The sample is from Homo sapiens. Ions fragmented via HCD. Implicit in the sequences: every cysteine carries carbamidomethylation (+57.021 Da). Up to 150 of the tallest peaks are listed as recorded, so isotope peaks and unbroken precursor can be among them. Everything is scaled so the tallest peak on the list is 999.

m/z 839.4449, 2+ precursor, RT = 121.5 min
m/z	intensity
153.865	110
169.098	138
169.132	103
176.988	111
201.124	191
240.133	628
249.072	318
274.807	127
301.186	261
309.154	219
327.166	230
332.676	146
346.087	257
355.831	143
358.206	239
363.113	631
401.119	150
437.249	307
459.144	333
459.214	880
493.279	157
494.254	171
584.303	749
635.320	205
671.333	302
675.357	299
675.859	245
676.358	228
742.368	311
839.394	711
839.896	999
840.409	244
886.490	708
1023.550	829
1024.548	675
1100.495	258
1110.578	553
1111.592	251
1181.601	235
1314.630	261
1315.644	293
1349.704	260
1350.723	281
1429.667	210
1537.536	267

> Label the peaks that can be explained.
301.19 → y3 +PKG
358.21 → y4 +G
584.30 → y6 +PE
671.33 → y7 +S
742.37 → y8 +A
1023.55 → y11 +PAL
1110.58 → y12 +S
1181.60 → y13 +A
1349.70 → y15 +PA
675.36 → y15^2
240.13 → b3-18
327.17 → int(SAPA)
675.86 → y15^2 iso1
676.36 → y15^2 iso2
1024.55 → y11 iso1

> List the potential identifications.
LGSAPAASPALASPEGPKG
How sure: almost certain